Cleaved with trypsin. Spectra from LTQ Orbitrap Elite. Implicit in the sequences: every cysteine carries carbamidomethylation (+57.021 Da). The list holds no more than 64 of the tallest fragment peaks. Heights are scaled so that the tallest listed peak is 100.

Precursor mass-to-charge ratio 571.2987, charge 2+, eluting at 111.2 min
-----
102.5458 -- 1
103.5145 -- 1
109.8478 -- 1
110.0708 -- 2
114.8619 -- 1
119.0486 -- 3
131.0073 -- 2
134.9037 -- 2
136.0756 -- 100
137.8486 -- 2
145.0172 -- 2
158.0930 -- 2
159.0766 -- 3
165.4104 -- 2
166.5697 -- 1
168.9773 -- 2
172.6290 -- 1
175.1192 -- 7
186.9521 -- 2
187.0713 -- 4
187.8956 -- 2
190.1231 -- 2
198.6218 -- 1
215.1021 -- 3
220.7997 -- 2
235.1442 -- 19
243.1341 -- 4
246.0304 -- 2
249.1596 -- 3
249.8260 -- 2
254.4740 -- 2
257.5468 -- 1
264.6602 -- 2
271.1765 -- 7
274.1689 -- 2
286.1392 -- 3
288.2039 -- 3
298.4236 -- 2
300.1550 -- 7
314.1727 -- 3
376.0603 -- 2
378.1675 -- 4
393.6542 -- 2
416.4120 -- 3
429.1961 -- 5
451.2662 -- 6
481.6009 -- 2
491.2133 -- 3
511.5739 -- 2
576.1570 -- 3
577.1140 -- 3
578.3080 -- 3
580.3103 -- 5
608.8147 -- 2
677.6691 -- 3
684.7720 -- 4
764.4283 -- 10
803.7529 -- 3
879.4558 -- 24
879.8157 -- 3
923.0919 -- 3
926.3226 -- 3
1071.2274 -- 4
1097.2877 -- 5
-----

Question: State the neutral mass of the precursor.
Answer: 1140.583 Da = 2 × (m/z − 1.00728).

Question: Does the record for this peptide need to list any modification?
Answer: No, there is none to report.

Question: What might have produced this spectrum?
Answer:
- YVDAIEYLR (confident, 99%)

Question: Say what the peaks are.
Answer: 136.0756 = Imm-Y | 158.0930 = y1-NH3 | 159.0766 = DA-CO internal | 175.1192 = y1 | 187.0713 = DA internal | 215.1021 = VD internal | 235.1442 = a2 | 243.1341 = IE internal | 271.1765 = y2-NH3 | 286.1392 = VDA internal | 288.2039 = y2 | 300.1550 = DAI internal | 314.1727 = AIE internal | 378.1675 = b3 | 429.1961 = DAIE internal | 451.2662 = y3 | 580.3103 = y4 | 764.4283 = y6 | 879.4558 = y7